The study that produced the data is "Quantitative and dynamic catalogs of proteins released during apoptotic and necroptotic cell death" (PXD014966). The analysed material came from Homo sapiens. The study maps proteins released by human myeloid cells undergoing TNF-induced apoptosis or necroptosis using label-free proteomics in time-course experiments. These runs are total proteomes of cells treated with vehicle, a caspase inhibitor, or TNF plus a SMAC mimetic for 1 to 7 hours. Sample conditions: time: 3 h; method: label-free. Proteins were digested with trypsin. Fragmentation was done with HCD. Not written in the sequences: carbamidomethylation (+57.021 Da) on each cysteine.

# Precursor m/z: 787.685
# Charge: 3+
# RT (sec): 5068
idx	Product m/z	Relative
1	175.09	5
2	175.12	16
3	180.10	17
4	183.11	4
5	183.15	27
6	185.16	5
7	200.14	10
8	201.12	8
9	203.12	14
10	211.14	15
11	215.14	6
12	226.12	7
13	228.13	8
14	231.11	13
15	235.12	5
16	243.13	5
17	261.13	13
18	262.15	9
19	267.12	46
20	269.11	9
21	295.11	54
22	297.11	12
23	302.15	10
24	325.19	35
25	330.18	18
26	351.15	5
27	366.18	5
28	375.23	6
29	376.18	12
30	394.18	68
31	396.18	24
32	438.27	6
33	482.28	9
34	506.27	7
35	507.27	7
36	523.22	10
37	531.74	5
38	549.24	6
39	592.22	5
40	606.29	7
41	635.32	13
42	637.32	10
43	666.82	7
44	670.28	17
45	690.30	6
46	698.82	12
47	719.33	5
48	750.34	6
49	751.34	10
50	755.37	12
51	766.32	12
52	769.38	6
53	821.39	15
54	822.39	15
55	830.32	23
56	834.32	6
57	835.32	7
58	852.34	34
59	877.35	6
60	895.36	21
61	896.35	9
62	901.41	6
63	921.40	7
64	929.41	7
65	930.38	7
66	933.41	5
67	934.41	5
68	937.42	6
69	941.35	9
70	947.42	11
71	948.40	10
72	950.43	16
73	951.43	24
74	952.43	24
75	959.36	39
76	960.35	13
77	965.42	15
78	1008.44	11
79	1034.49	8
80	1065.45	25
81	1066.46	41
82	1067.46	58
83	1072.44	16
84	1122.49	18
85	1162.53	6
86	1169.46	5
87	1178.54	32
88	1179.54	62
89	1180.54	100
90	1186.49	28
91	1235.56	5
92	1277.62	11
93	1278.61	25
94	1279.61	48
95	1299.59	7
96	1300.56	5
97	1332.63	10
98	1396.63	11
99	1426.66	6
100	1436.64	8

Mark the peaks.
[(376.18, "y3"), (523.22, "y4"), (670.28, "y5"), (830.32, "y6"), (959.36, "y7"), (1072.44, "y8"), (1186.49, "y9"), (1299.59, "y10"), (1396.63, "y11"), (698.82, "y11 2+"), (755.37, "y12 2+"), (261.13, "b2"), (549.24, "b5"), (852.34, "b8"), (965.42, "b9"), (606.29, "y5-CH4SO"), (766.32, "y6-CH4SO"), (895.36, "y7-CH4SO"), (941.35, "y7-H2O"), (1008.44, "y8-CH4SO"), (1122.49, "y9-CH4SO"), (1169.46, "y9-NH3"), (1332.63, "y11-CH4SO"), (690.30, "y11-NH3 2+"), (834.32, "b8-H2O"), (835.32, "b8-NH3"), (947.42, "b9-H2O"), (948.40, "b9-NH3")]

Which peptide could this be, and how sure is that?
LM(+15.99)SSNSTDLPLNIECFM(+15.99)NDK
Conf.: very high
Likely co-fragmented peptide: M(+15.99)FVLDEADEMLSR/2 at m/z 786.36, with y1 175.12, y2 262.15, b2 295.11, y3 375.23, b3 394.18, y4 506.27, y5 635.32, b6 751.34, y7 821.39, y8 950.43, y9 1065.45, y10 1178.54